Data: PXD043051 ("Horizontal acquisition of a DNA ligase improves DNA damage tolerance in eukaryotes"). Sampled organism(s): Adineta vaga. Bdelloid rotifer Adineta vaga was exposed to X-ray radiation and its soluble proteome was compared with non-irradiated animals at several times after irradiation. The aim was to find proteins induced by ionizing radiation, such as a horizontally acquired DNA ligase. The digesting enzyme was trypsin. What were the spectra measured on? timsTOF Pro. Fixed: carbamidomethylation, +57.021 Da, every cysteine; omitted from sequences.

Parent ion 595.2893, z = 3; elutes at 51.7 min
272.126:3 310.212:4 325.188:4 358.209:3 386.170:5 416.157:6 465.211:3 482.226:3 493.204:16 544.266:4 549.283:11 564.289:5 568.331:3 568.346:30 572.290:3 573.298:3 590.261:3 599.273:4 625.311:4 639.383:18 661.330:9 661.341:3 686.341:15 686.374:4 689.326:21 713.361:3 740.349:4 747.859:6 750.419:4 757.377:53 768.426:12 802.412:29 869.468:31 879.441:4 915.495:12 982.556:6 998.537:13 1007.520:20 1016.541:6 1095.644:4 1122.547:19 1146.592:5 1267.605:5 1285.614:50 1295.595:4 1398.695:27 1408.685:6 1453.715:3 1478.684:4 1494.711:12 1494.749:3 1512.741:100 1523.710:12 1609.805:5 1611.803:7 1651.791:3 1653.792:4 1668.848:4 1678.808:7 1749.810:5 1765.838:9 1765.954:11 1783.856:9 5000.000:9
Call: DGVNLYDHLAHCITR, very high
Theoretical neutral mass: 1782.8472 Da | Mass error: -0.6 ppm | Intensity explained: 50% | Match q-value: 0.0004
Matched peaks: 272.126 b3 | 386.170 b4 | 416.157 YDH internal | 482.226 b5-NH3 | 549.283 y4 | 686.341 y5 | 740.349 y6-NH3 | 747.859 y12-H2O++ | 757.377 y6 | 1007.520 y8 | 1122.547 y9 | 1267.605 y10-H2O | 1285.614 y10 | 1398.695 y11 | 1494.711 y12-H2O | 1512.741 y12 | 1611.803 y13 | 1651.791 y14-NH3 | 1668.848 y14 | 1783.856 precursor